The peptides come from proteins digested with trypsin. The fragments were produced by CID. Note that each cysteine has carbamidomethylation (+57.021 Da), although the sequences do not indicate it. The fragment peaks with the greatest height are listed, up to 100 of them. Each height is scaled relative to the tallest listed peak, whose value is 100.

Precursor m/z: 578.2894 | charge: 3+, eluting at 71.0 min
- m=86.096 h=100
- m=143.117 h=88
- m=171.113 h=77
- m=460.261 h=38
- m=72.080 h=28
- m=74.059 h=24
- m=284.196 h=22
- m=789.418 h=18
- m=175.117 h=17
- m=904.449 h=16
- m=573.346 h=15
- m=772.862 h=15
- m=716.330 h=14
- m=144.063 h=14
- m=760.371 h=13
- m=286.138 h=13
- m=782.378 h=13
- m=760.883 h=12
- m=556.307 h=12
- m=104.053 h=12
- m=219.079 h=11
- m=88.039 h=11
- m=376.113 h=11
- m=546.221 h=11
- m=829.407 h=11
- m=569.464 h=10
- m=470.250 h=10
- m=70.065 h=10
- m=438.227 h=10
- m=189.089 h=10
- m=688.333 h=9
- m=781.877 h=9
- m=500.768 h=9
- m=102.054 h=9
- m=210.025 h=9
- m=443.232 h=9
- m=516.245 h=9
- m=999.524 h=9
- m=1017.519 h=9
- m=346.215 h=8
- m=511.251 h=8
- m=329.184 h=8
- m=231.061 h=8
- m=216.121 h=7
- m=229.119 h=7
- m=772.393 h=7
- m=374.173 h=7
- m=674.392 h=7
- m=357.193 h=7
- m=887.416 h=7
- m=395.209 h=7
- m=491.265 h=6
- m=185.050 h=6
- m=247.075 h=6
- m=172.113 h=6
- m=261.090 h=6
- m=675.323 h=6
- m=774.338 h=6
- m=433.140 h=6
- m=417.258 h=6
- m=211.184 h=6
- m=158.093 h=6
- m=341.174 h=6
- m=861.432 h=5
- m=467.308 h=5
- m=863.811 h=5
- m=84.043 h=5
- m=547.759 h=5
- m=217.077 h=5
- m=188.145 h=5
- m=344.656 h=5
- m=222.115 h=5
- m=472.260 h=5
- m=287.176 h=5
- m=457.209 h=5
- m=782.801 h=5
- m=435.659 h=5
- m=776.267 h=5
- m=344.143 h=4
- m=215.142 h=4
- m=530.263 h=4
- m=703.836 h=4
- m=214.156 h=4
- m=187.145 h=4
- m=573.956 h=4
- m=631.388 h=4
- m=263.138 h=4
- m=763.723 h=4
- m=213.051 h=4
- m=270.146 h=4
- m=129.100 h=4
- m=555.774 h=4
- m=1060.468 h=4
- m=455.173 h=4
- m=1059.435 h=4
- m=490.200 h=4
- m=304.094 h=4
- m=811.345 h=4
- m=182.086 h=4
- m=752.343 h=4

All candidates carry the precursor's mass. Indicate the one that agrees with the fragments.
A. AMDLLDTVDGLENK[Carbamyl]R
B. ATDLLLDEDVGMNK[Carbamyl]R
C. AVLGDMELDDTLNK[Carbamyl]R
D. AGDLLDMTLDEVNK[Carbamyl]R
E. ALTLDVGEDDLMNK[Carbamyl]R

The answer is C. Matched b and y ions: 3 for A, 3 for B, 15 for C, 5 for D and 3 for E.

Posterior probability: 0.90
Identified fragments:
72.080  immonium V
74.059  immonium T
84.043  immonium E-H2O
86.096  immonium L/I
88.039  immonium D
102.054  immonium E
104.053  immonium M
143.117  a2
158.093  y1-NH3
171.113  b2
175.117  y1
219.079  internal-DM-CO
229.119  internal-LD
231.061  internal-DD
247.075  internal-DM
261.090  internal-ME
284.196  b3
286.138  internal-LGD
287.176  y4 2+
304.094  internal-GDM
329.184  y5-NH3 2+
344.143  internal-LDD
346.215  y2
374.173  internal-MEL
376.113  internal-DME
395.209  y6 2+
433.140  internal-GDME
438.227  b5-H2O
443.232  y3-NH3
460.261  y3
573.346  y4
674.392  y5
688.333  a7
716.330  b7
772.393  y6-NH3
772.862  y13-H2O 2+
781.877  y13 2+
782.378  y13 2+ isotope
789.418  y6
829.407  b8
887.416  y7-NH3
904.449  y7
999.524  y8-H2O
1017.519  y8